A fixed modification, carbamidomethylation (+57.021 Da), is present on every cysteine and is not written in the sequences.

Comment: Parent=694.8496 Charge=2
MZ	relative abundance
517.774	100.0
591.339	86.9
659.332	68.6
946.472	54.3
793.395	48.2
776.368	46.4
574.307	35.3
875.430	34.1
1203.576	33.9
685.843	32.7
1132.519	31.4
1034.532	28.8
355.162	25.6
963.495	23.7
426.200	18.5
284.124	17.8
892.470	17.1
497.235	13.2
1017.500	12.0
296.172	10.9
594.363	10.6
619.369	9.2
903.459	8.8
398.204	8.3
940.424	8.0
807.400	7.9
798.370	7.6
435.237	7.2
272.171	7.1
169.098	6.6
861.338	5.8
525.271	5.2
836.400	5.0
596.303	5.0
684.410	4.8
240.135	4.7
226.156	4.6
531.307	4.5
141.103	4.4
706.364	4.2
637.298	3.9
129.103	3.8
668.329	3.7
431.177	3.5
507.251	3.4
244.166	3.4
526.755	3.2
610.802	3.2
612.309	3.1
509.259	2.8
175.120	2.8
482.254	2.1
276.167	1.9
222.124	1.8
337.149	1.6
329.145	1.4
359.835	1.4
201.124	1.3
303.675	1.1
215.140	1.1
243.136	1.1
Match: APADAAVSDYRPR
Probability correct: 99%
Elemental formula: C59H93N19O20 | Calculated mass: 1387.6844 Da | Error: +0.2 ppm | Cleavages seen: 11 of 12 | Source protein: Uncharacterized protein (BN1205_003070, B6KH95) | Residues: 266-278 | Precursor neutral mass: 1387.685 Da | Order not shown by the fragments: Y10-R11
What each peak is:
ion	m/z
y1	175.120
y2	272.171
y4	591.339
y5	706.364
y6	793.395
y7	892.470
y8	963.495
y8 2+	482.254
y9	1034.532
y9 2+	517.774
y11 2+	610.802
y12 2+	659.332
b2	169.098
b3	240.135
b4	355.162
b5	426.200
b6	497.235
b7	596.303
b9	798.370
y4-NH3	574.307
y6-NH3	776.368
y7-NH3	875.430
y8-NH3	946.472
y9-NH3	1017.500
y9-NH3 2+	509.259
y11-NH3	1203.576
b3-H2O	222.124
b4-H2O	337.149
a2	141.103
a5	398.204
precursor-H2O 2+	685.843
internal PAD	284.124
internal ADAA	329.145
internal PADAAV	525.271

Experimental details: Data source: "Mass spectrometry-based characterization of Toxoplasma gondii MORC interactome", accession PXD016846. The study's record names Toxoplasma gondii RH and Toxoplasma gondii PRU. Recorded for this sample: genotype: HA-Flag-tagged MORC, ku80 knockout; material: parasite cell extract, affinity purified eluate gel band; treatment: anti-FLAG pull-down of MORC. Proteins were cut into peptides with trypsin.